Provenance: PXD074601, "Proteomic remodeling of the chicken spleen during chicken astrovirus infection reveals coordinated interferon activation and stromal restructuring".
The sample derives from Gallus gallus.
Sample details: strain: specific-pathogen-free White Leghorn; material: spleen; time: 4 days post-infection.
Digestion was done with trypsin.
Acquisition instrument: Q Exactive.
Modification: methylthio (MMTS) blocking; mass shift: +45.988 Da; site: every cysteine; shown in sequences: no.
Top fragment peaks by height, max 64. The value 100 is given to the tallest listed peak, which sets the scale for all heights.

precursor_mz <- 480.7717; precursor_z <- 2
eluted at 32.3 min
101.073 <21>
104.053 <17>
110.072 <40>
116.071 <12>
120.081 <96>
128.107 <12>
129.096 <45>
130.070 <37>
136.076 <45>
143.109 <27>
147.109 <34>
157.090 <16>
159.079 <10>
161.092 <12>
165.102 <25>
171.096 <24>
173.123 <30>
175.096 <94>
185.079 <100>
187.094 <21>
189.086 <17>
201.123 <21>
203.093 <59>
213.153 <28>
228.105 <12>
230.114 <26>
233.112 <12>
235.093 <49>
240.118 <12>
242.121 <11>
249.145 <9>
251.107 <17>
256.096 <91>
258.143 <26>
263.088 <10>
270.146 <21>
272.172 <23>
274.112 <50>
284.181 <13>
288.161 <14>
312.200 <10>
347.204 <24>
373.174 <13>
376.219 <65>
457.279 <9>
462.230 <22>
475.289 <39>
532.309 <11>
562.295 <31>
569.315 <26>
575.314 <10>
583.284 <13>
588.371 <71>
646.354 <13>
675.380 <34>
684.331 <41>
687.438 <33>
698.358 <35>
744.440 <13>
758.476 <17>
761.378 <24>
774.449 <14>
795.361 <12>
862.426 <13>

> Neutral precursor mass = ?
The calculation (m/z − 1.00728) × 2 returns 959.529 Da.

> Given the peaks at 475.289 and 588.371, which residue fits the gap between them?
Subtraction gives 113.082, which matches the residue mass of leucine or isoleucine (L/I) (113.084).

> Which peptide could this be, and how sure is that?
DSAVIVTQK, 99%

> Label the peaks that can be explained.
| m/z | ion |
|---|---|
| 256.10 | b3-H2O |
| 258.14 | y2-NH3 |
| 373.17 | b4 |
| 376.22 | y3 |
| 457.28 | y4-H2O |
| 475.29 | y4 |
| 588.37 | y5 |
| 687.44 | y6 |
| 758.48 | y7 |

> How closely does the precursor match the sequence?
m/z (calc) = 480.7717; error = +0.1 ppm.

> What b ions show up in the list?
b4.

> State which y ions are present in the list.
y3, y4, y5, y6 and y7.